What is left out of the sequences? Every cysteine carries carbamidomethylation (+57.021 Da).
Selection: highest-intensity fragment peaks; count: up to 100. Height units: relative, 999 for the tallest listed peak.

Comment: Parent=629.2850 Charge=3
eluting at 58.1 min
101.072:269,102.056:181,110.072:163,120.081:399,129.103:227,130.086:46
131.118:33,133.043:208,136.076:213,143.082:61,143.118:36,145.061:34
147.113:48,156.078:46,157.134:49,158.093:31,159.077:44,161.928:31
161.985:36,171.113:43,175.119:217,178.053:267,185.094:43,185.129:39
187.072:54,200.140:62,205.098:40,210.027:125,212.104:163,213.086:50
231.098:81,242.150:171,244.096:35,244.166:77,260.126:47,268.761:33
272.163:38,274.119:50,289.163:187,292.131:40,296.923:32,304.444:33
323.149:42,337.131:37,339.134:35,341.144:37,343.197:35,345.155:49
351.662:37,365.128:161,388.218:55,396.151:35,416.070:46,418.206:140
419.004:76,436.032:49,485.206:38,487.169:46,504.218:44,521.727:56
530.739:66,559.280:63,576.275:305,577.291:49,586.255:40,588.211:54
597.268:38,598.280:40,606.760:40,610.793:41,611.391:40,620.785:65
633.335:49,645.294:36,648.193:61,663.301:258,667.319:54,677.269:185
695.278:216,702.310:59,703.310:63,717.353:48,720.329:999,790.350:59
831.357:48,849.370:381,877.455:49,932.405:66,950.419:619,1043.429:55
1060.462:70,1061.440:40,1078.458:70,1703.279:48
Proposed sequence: FGCATSALQTEGSGTEGGR
Match probability: 99%
Also possible: -
Chemical formula: C75H120N24O31S; Error: +3.2 ppm; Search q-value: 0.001; Source protein: Putative beta-glucosidase (RchiOBHm_Chr2g0174751, A0A2P6S6A5); Residues: 120-138; Order taken from the database: F1-G2, A4-A7, L8-Q9, G14-T15
Identified fragments:
y1: 175.119
y3: 289.163
y4: 418.206
y6: 576.275
y7: 663.301
y8: 720.329
y9: 849.370
y10: 950.419
b2: 205.098
b3: 365.128
b7: 695.278
y1-NH3: 158.093
y7-H2O: 645.294
y7-H2O^2+: 323.149
y8-H2O^2+: 351.662
y9-H2O: 831.357
y10-H2O: 932.405
y11-H2O: 1060.462
y11-H2O^2+: 530.739
b7-H2O: 677.269
b8-H2O: 790.350
a3: 337.131
internal-GS: 145.061
internal-AL-CO: 157.134
internal-SA: 159.077
internal-AL: 185.129
internal-EG: 187.072
internal-TE-H2O: 213.086
internal-TE: 231.098
internal-LQ: 242.150
internal-EGG: 244.096
internal-ATS: 260.126
internal-SAL: 272.163
internal-LQT: 343.197
immonium Q: 101.072
immonium E: 102.056
immonium F: 120.081
immonium C(cam): 133.043

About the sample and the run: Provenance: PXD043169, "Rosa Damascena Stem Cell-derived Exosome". Species sampled: Rosa x damascena. The sample: material: stem cell-derived exosome; extract: SDS-PAGE in-gel tryptic digest. The protein sample was treated with trypsin for digestion. The experiment used Q Exactive as its mass spectrometer.